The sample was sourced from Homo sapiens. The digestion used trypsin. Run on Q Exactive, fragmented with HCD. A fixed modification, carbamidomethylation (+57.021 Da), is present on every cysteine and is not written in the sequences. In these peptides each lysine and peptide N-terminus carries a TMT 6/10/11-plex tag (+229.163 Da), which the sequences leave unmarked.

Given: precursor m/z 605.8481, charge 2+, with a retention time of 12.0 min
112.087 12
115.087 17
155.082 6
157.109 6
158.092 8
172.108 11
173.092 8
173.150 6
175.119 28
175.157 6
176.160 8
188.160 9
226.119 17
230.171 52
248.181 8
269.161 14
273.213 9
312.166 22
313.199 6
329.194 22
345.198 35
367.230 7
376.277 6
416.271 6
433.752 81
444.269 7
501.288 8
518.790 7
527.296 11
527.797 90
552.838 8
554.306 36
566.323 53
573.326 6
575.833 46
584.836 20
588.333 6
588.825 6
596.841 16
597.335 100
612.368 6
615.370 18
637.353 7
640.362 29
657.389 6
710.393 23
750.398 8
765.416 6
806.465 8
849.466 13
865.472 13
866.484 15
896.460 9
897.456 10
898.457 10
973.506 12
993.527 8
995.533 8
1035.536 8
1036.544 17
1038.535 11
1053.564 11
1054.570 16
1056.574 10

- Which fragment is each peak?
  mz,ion
175.119,y1
329.194,y3
554.306,y5
433.752,y8 2+
345.198,b1
444.269,b2
501.288,b3
657.389,b4
518.790,b8 2+
157.109,y1-H2O
158.092,y1-NH3
312.166,y3-NH3
750.398,y7-NH3
849.466,y8-NH3
640.362,b4-NH3
865.472,b6-NH3
416.271,a2
596.841,precursor-H2O 2+
597.335,precursor-NH3 2+
155.082,int PG
226.119,int PQ
313.199,int VGR
112.087,immonium R-NH3
230.171,intact tag

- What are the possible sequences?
  DVGRPQPGR
Assignment confidence: 99%

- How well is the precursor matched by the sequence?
  Calculation gives m/z 605.8463, hence an error of +2.9 ppm.

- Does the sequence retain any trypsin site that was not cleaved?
  No site was missed.

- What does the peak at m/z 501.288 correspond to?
  The peak at m/z 501.288 is the ion b3, which here means the first 3 residues (DVG), charge 1+.